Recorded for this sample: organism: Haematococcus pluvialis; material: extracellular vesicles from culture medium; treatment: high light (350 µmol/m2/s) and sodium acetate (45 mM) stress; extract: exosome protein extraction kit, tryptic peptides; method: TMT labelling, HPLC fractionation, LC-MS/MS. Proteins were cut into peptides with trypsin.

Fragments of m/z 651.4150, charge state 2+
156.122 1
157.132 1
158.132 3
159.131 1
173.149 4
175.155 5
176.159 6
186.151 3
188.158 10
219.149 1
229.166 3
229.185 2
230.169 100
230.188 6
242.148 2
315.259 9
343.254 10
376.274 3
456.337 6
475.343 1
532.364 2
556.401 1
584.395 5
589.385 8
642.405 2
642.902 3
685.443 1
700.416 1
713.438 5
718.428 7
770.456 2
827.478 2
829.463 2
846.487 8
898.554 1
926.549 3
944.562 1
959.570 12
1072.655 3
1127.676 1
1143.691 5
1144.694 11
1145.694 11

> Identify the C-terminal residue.
Residue: lysine (K).

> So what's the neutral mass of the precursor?
(m/z − 1.00728) × 2 = 1300.815 Da.

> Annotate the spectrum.
376.27 y1 +K(+229.16), 475.34 y2 +V, 532.36 y3 +G, 589.39 y4 +G, 718.43 y5 +E, 846.49 y6 +Q, 959.57 y7 +L, 343.25 b1 +(+229.16)-I, 456.34 b2 +L, 584.40 b3 +Q, 713.44 b4 +E, 770.46 b5 +G, 827.48 b6 +G, 926.55 b7 +V, 700.42 y5-H2O, 829.46 y6-NH3, 315.26 a1, 556.40 a3, 685.44 a4, 898.55 a7, 642.41 parent-H2O 2+, 642.90 parent-NH3 2+, 230.17 intact tag

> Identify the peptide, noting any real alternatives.
(+229.16)-ILQEGGVK(+229.16) [near certain]

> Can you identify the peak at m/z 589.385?
The identity of the m/z 589.385 peak is y4: the last 4 residues (GGVK), charge 1+.

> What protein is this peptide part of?
Actin (HaLaN_01339, A0A699Y915, Haematococcus lacustris), residues 111 to 118.

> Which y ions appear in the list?
y1, y2, y3, y4, y5, y6 and y7.

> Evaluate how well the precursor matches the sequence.
Compared with the calculated m/z (651.4133), the error amounts to +2.6 ppm.